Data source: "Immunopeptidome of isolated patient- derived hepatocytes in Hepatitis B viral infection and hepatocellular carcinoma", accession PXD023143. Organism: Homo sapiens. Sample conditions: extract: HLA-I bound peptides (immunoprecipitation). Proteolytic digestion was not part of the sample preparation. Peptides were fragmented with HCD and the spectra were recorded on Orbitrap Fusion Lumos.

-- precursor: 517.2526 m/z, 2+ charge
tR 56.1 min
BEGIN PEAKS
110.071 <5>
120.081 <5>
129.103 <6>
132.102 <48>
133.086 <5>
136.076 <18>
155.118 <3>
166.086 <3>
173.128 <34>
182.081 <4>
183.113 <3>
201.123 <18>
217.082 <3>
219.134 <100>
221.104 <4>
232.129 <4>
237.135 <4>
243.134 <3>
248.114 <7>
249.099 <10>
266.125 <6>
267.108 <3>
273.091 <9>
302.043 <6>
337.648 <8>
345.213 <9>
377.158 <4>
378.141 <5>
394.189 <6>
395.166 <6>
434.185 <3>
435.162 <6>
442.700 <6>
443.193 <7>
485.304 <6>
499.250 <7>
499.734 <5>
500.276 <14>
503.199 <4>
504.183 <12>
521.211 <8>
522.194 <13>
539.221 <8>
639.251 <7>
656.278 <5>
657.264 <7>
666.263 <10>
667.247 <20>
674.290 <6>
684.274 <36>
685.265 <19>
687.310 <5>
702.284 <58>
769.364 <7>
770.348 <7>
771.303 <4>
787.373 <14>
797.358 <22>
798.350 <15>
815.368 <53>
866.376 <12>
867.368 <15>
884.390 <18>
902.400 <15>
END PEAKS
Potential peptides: {"QHEGSYLSI": "99%"}
Molecular formula: C45H68N12O16 | Theoretical neutral mass: 1032.4876 Da | Precursor mass error: +2.9 ppm | Share of listed intensity explained: 64% | Bond coverage: 6 of 8 | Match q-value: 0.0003 | Source protein: 26S proteasome non-ATPase regulatory subunit 12 (PSMD12, O00232) | Residues the ladder does not order: Q1-H2, G4-S5
Marked peaks: y1 (132.102) | y2 (219.134) | b2 (266.125) | b3 (395.166) | b5 (539.221) | b6 (702.284) | b7 (815.368) | b8 (902.400) | y2-H2O (201.123) | b2-H2O (248.114) | b2-NH3 (249.099) | b3-H2O (377.158) | b3-NH3 (378.141) | b4-NH3 (435.162) | b5-H2O (521.211) | b5-NH3 (522.194) | b6-H2O (684.274) | b7-H2O (797.358) | b7-NH3 (798.350) | b8-H2O (884.390) | b8-H2O 2+ (442.700) | b8-NH3 2+ (443.193) | a6 (674.290) | a7 (787.373) | int. HE (267.108) | immonium H (110.071) | immonium Y (136.076)